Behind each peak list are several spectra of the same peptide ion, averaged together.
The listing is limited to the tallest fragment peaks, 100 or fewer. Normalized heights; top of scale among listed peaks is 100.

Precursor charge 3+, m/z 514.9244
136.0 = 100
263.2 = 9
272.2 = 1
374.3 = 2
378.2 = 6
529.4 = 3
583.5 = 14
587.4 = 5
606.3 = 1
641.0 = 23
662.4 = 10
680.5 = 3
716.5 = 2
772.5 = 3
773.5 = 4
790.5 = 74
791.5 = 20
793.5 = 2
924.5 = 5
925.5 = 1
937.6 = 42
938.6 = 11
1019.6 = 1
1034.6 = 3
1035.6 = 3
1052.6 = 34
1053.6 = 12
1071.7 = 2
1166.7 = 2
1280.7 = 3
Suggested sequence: VYDLDFGFGRPEK (0.99)
Mods: none
Molecular formula: C72H103N17O21
Theoretical neutral mass: 1541.7514 Da
Intensity explained: 91%
Backbone bonds with an ion: 6 of 12
Order not fixed by the main ion series: V1-Y2, G7-G9, R10-K13
Ions assigned: 136.0 imm(Y), 263.2 b2, 378.2 b3, 529.4 y4, 583.5 y10 2+, 606.3 b5, 641.0 y11 2+, 772.5 y7-H2O, 773.5 y7-NH3, 790.5 y7, 791.5 y7 M+1, 937.6 y8, 938.6 y8 M+1, 1034.6 y9-H2O, 1035.6 y9-NH3, 1052.6 y9, 1053.6 y9 M+1, 1280.7 y11

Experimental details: Sampled organism(s): Zea mays. Method used for fragmentation: HCD. Expect fragment mass errors of up to 0.5 m/z.